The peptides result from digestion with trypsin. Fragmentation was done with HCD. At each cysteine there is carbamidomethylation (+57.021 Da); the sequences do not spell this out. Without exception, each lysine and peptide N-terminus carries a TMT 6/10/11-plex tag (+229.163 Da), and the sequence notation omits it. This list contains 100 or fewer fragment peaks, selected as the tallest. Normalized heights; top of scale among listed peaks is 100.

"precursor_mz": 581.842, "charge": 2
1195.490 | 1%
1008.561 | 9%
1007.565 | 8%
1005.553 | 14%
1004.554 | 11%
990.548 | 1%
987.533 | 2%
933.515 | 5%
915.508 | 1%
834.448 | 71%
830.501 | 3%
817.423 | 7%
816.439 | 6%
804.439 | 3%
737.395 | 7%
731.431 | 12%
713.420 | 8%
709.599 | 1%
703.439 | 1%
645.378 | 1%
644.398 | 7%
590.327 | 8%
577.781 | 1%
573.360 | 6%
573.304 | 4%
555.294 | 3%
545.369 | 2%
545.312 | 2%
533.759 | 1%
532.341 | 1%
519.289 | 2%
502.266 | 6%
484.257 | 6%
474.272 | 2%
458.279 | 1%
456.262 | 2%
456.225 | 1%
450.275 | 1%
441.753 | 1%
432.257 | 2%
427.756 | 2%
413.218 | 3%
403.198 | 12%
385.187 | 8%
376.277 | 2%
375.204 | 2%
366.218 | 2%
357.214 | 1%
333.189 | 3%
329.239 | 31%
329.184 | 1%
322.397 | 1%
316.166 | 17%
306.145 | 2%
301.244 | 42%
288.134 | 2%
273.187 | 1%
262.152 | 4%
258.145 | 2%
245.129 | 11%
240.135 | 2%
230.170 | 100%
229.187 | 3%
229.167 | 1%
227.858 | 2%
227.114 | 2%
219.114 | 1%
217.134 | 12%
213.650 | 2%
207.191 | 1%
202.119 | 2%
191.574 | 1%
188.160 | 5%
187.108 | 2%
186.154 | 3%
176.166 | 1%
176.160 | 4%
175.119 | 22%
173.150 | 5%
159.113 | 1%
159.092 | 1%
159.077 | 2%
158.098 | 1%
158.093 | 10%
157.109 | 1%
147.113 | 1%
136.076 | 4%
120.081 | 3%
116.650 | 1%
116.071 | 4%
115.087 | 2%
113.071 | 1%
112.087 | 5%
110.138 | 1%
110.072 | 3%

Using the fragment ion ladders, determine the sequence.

Taking the precursor at m/z 581.842 with its charge of 2+, we get a neutral mass of 1161.669 Da.

The y series goes from the C-terminus, and its starting value is water plus a proton (19.018):
y1 175.119: +156.101 = R
y2 262.152: +87.033 = S
y3 333.189: +71.037 = A
y4 432.257: +99.068 = V
y5 519.289: +87.032 = S
y6 590.327: +71.038 = A
y7 737.395: +147.068 = F
y8 834.448: +97.053 = P
Going from the last y ion to the whole peptide (MH+): 328.23 = V with the terminal +229.16

Stepping through the b ions from the N-terminus, beginning from a proton (1.007):
b1 329.239: +328.232 = V with the terminal +229.16
b3 573.360: +244.121 = a gap, perhaps F + P, or L/I + M
b4 644.398: +71.038 = A
b5 731.431: +87.033 = S
b6 830.501: +99.070 = V
(MH+ - H2O) less the final b ion: 314.17 = an unassigned stretch

So the match is VPFASVASR, and its mass works out to 1161.671 Da.

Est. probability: 0.99
Annotated peaks: 112.087 is immonium R-17, 120.081 is immonium F, 157.109 is y1-18, 158.093 is y1-17, 159.077 is int(AS), 159.113 is int(SV-28), 175.119 is y1, 187.108 is int(SV), 217.134 is int(PF-28), 219.114 is int(FA), 230.170 is intact tag, 240.135 is int(ASV-18), 245.129 is int(PF), 258.145 is int(ASV), 262.152 is y2, 288.134 is int(FAS-18), 301.244 is a1, 306.145 is int(FAS), 316.166 is y3-17, 329.184 is int(ASVA), 329.239 is b1, 333.189 is y3, 403.198 is int(PFAS), 432.257 is y4, 502.266 is y5-17, 519.289 is y5, 545.369 is a3, 573.304 is y6-17, 573.360 is b3, 590.327 is y6, 644.398 is b4, 703.439 is a5, 713.420 is b5-18, 731.431 is b5, 737.395 is y7, 816.439 is y8-18, 817.423 is y8-17, 830.501 is b6, 834.448 is y8